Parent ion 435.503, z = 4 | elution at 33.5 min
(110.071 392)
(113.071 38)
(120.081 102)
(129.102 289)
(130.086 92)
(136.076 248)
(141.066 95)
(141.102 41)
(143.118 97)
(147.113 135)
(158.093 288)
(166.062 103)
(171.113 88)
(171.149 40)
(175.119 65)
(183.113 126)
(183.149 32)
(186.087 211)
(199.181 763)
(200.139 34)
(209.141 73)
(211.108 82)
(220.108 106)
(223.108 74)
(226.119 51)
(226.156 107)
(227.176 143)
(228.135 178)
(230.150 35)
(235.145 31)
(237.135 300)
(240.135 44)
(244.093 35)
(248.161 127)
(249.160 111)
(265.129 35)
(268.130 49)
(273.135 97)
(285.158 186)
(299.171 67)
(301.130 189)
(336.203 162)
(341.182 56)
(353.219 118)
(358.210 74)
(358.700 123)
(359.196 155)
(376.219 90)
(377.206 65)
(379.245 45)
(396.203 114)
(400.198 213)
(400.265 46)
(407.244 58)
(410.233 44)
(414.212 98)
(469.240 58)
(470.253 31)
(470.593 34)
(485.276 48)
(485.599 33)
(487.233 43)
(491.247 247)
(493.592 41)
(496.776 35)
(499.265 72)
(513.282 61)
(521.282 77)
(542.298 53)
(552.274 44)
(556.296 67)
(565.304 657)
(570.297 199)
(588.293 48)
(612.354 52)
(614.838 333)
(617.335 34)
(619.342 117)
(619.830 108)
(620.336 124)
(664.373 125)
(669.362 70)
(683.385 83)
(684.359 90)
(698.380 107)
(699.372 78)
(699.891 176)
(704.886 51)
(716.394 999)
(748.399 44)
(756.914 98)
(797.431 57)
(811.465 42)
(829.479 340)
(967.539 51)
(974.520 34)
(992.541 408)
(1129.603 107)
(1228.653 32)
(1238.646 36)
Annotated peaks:
110.07	imm H
129.10	y1-H2O
130.09	y1-NH3
136.08	imm Y
143.12	internal AV-CO
147.11	y1
158.09	internal NA-CO
171.11	internal AV
186.09	internal NA
199.18	a2
200.14	internal LN-CO
209.14	internal VH-CO
226.16	internal PK
227.18	b2
228.14	internal LN
230.15	y2-H2O
237.14	internal VH
244.09	internal DQ
248.16	y2
273.14	internal HY-CO
285.16	internal NAV
299.17	internal LNA
301.13	internal HY
336.20	internal VVH
341.18	internal PKD
358.21	y3-H2O
358.70	y6 2+
359.20	y3-NH3
376.22	y3
377.21	y9 3+
400.20	internal VHY
407.24	internal AVVH
410.23	y10 3+
414.21	internal HYL
469.24	internal PKDQ
491.25	y4
496.78	y8 2+
499.27	internal VVHY
513.28	internal VHYL
556.30	y9-H2O 2+
565.30	y9 2+
614.84	y10 2+
619.34	y5
664.37	y11 2+
698.38	y6-H2O
699.37	y6-NH3
699.89	y12 2+
716.39	y6
748.40	y13-NH3 2+
756.91	y13 2+
811.47	y7-H2O
829.48	y7
992.54	y8
1129.60	y9
Candidate peptides:
1) LLNAVVHYLPKDQTK 0.99
Chemical formula: C80H131N21O22; Calculated mass: 1737.9778 Da; Observed mass: 1737.983 Da

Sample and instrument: Conditions of this sample: run type: standard. Fragmentation by HCD. Source: synthetic peptides.